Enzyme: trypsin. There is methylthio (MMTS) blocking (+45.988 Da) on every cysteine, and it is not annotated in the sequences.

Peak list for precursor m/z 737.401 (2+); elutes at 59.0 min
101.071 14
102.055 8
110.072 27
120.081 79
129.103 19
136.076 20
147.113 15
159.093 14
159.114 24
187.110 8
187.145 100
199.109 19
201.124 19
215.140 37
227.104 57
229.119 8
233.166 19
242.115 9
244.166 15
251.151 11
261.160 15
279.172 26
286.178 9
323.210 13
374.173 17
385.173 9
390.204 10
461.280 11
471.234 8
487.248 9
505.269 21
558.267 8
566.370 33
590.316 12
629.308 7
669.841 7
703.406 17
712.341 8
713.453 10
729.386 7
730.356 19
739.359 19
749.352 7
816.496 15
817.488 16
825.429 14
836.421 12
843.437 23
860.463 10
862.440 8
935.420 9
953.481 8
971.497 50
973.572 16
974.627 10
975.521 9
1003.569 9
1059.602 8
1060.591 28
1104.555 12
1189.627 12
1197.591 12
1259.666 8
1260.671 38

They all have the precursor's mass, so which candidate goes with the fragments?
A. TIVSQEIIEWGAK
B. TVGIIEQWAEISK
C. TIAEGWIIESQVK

C. Count of matched b and y ions: 3 for A, 2 for B and 9 for C.

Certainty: confident, 99%
Identified fragments: [(101.071, "immonium Q"), (102.055, "immonium E"), (129.103, "y1-H2O"), (147.113, "y1"), (159.093, "immonium W"), (187.145, "a2"), (215.140, "b2"), (286.178, "b3"), (461.280, "y4"), (590.316, "y5"), (703.406, "y6"), (816.496, "y7"), (1059.602, "y9"), (1259.666, "y11")]